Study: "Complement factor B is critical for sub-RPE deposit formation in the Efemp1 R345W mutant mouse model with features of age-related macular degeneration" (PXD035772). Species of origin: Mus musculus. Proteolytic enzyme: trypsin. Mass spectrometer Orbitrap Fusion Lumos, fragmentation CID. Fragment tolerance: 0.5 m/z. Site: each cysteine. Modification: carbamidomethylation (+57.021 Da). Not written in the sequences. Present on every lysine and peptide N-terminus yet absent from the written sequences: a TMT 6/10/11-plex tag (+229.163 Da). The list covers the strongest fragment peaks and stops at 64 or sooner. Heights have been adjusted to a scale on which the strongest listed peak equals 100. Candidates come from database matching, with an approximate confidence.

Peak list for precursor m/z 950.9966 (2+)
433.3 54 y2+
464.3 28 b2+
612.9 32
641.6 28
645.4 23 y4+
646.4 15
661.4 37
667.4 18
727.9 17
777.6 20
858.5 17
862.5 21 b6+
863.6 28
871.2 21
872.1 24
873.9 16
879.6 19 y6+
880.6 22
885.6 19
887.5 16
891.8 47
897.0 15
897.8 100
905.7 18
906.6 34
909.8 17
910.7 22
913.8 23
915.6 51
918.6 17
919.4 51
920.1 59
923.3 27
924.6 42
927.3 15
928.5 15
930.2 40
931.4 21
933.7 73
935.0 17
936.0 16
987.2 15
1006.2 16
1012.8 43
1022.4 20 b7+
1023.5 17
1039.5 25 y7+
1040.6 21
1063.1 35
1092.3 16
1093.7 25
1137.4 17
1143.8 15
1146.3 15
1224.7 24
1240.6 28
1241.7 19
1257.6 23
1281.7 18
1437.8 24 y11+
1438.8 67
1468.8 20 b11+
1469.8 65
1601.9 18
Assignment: AYPTSICFSPDGK - probable, 90%
Chemical formula: C80[13C]8H135N17[15N]2O25S
Error: -1.0 ppm
Explained intensity: 13%
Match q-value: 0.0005
Protein: Peptidylprolyl isomerase domain and WD repeat-containing protein 1 (Ppwd1, Q8CEC6)
Protein's organism: Mus musculus